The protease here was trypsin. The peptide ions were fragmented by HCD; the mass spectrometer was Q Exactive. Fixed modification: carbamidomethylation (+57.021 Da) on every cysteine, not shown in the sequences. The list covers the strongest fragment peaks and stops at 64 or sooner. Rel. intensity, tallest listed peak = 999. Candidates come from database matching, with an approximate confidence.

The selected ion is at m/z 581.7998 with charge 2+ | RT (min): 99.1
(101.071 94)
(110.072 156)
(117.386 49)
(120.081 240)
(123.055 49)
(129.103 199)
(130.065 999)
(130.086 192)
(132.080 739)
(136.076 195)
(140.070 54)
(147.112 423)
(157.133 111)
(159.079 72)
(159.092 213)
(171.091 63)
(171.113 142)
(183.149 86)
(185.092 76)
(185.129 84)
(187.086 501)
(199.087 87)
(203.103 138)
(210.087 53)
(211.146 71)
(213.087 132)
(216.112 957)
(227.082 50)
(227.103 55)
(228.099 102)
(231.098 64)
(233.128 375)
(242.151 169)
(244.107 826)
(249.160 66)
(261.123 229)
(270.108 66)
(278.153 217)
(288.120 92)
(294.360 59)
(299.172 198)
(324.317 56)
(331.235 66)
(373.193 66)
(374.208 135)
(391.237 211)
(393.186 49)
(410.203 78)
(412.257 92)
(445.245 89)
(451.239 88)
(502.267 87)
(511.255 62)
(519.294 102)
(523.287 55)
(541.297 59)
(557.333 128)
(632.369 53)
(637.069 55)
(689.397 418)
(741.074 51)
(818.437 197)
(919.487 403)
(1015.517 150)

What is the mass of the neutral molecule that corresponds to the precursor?
First m/z − 1.00728, then × 2: 1161.585 Da.

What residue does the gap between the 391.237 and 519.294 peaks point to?
The two peaks differ by 128.057; this matches glutamine (Q), residue mass 128.059.

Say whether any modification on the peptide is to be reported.
Nope.

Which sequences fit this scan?
GWTEGLQLMK
Confidence: very strong

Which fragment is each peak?
101.071 (immonium Q), 129.103 (y1-H2O+), 130.086 (y1-NH3+), 147.112 (y1+), 159.092 (immonium W), 171.113 (internal GL), 203.103 (internal TE-CO), 213.087 (internal TE-H2O), 216.112 (a2+), 231.098 (internal TE), 242.151 (internal LQ), 244.107 (b2+), 261.123 (y2-NH3+), 270.108 (internal TEG-H2O), 278.153 (y2+), 288.120 (internal TEG), 299.172 (internal GLQ), 374.208 (y3-NH3+), 391.237 (y3+), 412.257 (internal GLQL), 451.239 (y8-H2O++), 502.267 (y4-NH3+), 519.294 (y4+), 632.369 (y5+), 689.397 (y6+), 818.437 (y7+), 919.487 (y8+)